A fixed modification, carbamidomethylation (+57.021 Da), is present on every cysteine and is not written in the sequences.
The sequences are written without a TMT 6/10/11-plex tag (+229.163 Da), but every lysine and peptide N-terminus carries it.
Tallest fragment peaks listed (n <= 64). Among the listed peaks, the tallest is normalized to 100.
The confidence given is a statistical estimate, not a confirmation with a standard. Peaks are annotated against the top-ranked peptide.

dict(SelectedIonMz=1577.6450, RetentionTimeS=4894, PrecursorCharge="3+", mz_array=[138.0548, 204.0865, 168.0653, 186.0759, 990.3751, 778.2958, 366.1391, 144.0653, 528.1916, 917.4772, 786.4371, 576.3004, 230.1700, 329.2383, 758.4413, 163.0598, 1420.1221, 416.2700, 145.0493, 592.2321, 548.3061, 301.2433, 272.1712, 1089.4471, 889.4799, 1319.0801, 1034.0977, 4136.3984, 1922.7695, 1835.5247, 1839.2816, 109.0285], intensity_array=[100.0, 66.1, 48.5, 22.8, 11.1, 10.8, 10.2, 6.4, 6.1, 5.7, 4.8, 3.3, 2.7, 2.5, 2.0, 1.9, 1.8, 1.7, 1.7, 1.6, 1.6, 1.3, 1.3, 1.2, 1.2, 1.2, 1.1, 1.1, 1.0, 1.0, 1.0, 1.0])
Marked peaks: none made
Ranked matches: no reliable match
Neutral mass: 4729.913 Da

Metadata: The material is from Mus musculus. Conditions of this sample: material: primary lung fibroblasts; tmt channels: control, hypoosmotic, hyperosmotic, low temperature, high temperature (duplicates) mixed in one run. Proteins were proteolysed with trypsin. Precursors were fragmented using HCD; instrument: Q Exactive.